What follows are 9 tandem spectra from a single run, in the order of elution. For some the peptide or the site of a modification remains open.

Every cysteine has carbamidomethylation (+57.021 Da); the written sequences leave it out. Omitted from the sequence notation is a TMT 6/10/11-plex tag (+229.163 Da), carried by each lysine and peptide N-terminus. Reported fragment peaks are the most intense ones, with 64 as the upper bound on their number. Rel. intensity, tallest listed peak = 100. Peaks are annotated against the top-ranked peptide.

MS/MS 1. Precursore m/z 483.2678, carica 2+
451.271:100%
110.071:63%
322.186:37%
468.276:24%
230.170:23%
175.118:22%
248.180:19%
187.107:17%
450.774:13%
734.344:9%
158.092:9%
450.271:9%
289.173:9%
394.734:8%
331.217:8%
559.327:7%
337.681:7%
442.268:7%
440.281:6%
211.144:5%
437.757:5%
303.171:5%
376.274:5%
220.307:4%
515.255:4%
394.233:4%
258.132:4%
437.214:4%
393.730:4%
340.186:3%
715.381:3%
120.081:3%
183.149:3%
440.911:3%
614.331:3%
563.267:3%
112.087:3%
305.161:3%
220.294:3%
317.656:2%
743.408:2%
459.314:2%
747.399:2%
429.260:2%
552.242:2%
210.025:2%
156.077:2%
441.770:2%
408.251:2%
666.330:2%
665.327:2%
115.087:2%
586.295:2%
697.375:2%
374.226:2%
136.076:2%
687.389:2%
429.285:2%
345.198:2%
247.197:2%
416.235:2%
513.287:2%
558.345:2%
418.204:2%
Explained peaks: no ion series assigned
Candidate sequences: not identified
Observed mass: 964.521 Da

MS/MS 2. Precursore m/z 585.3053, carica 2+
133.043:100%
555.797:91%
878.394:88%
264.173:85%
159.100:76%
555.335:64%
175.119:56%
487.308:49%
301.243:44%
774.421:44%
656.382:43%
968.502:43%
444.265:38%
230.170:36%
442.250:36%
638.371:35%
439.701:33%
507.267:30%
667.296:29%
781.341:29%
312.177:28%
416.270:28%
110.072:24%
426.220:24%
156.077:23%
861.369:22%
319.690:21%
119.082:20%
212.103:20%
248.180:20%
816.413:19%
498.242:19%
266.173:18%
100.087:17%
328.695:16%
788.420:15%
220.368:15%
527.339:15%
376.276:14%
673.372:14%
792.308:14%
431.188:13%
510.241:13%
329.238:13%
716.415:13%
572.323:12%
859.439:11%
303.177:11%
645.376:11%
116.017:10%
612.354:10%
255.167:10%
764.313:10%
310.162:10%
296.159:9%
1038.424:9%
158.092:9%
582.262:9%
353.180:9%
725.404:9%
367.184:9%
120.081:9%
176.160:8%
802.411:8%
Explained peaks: no ion series assigned
Candidate sequences: none found
Observed mass: 1168.596 Da

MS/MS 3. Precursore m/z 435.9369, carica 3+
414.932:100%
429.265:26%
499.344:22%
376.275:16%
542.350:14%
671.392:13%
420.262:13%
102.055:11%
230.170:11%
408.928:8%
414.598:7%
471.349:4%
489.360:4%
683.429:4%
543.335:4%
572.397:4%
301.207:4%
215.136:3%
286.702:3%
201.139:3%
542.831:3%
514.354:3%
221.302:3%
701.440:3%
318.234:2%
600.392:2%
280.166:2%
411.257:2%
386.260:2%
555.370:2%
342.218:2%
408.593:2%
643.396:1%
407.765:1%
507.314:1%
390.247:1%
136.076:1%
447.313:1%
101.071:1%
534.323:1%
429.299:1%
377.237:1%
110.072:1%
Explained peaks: no ion series assigned
Candidate sequences: no peptide assigned
Observed mass: 1304.789 Da

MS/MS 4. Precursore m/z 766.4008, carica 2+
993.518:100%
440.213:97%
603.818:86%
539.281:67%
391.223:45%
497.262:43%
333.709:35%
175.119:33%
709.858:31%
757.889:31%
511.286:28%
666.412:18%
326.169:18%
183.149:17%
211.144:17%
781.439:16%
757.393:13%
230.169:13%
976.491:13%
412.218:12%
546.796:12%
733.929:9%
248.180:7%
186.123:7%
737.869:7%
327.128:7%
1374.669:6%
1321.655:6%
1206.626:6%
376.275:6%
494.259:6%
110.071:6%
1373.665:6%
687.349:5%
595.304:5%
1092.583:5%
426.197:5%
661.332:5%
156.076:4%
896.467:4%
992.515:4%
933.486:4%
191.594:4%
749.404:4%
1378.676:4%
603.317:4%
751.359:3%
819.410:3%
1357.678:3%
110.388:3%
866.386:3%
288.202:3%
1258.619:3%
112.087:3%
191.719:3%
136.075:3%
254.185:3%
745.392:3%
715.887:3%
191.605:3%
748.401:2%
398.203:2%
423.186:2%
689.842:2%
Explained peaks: no ion series assigned
Candidate sequences: no reliable match
Observed mass: 1530.787 Da

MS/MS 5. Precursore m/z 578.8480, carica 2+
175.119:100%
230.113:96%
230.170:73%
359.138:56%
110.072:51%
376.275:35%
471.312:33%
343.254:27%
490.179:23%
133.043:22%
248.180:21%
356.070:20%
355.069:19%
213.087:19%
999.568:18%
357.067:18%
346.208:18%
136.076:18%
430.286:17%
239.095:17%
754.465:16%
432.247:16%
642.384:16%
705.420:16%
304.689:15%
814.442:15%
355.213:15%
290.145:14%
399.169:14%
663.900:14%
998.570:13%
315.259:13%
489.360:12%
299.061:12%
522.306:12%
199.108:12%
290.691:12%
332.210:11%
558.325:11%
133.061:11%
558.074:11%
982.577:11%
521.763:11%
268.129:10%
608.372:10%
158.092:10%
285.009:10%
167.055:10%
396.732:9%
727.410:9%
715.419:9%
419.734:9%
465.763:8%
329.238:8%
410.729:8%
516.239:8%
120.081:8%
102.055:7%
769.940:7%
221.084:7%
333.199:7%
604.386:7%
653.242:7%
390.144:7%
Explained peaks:
- 175.119: y1
- 727.410: y6
- 814.442: y7
- 343.254: b1
- 430.286: b2
- 754.465: b5
- 982.577: b7
- 158.092: y1-17
- 315.259: a1
- 102.055: imm E
- 230.170: whole tag
Candidate sequences: {"LSPLNVER": "tentative, 60%"}
Observed mass: 1155.681 Da

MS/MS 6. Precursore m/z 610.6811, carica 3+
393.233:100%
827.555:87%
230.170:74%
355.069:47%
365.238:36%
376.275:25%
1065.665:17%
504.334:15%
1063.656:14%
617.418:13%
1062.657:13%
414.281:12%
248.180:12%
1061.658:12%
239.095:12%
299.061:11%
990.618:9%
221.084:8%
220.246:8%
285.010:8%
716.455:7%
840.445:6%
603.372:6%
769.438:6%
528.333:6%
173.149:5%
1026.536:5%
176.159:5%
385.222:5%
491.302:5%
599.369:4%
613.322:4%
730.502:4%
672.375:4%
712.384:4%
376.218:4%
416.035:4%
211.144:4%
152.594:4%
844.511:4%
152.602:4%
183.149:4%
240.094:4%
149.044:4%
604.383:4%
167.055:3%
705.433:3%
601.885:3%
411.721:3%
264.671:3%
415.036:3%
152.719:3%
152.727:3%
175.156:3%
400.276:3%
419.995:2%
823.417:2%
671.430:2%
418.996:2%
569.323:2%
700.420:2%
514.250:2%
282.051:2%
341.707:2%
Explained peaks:
- 376.275: y1
- 491.302: y2
- 604.383: y3
- 705.433: y4
- 672.375: b4
- 1026.536: b8
- 230.170: whole tag
Candidate sequences: {"LEAEPGAEVTLDK": "good, 85%"}
Modifications: only the fixed ones | Monoisotopic mass: 1829.0188 Da | Explained intensity: 17% | Backbone bonds with an ion: 6 of 12 | Protein: Large ribosomal subunit protein bL21 (rplU, A0A6P1ZKK3) | Position in protein: 25-37 | Observed mass: 1829.021 Da

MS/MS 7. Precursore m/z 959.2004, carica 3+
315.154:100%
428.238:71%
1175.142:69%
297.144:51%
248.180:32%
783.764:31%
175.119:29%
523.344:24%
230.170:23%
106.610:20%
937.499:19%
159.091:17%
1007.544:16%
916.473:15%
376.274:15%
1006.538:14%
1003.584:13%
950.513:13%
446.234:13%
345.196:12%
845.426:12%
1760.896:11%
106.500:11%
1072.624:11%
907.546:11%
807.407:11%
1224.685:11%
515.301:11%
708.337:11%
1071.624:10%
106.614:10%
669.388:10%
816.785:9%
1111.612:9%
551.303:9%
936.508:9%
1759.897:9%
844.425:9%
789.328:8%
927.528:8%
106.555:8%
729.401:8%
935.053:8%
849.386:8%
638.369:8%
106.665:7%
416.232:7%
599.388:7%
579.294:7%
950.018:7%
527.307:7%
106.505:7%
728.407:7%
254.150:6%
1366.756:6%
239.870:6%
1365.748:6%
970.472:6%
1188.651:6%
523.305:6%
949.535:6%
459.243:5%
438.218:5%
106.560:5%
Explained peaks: no ion series assigned
Candidate sequences: no peptide assigned
Observed mass: 2874.579 Da
Some peaks fit a peptide that may have been co-isolated: GYEEVYTFTPTILR/2 at m/z 959.51, with y1 175.119, b3 579.294, y5 599.388, b4 708.337, b5 807.407, b6 970.472, y9 1111.612

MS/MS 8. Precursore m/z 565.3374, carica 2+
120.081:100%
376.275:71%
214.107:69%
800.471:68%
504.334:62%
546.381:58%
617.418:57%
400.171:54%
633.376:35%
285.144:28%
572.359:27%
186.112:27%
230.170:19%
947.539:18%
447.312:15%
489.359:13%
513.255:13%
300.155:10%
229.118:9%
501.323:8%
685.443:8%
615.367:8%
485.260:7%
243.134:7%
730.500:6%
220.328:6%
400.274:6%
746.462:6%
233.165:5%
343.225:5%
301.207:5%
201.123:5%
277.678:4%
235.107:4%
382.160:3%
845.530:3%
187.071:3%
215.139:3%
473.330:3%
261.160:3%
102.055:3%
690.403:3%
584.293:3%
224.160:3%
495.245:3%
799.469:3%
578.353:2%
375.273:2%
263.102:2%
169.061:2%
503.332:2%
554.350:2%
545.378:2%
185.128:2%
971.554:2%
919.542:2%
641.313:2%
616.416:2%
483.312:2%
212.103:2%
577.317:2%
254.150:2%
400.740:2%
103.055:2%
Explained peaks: no ion series assigned
Candidate sequences: no peptide assigned
Observed mass: 1128.660 Da

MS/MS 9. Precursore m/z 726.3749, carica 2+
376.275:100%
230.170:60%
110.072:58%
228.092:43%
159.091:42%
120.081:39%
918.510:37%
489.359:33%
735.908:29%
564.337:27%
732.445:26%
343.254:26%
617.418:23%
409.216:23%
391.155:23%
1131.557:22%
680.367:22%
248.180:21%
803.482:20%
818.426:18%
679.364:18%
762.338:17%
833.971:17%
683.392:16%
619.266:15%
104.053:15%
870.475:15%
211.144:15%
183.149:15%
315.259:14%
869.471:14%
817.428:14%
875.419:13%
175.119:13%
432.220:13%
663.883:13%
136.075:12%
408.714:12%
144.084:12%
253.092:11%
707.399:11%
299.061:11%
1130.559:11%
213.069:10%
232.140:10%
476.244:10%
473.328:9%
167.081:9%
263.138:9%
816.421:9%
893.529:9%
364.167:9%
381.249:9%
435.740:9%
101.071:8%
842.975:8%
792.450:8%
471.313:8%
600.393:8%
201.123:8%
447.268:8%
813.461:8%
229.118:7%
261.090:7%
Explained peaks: no ion series assigned
Candidate sequences: none found
Observed mass: 1450.735 Da

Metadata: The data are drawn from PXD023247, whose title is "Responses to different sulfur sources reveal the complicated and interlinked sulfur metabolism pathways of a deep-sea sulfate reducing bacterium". The analysed material came from Oceanidesulfovibrio marinus. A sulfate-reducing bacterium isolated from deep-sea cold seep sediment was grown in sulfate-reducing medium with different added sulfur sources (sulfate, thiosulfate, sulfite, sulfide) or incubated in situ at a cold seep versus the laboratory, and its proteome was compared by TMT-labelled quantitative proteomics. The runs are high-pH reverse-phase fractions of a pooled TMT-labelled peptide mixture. Experimental condition: run type: fraction series; strain: CS1; material: cells. Proteins were digested with trypsin. Fragmentation by HCD; spectra measured on Q Exactive Plus.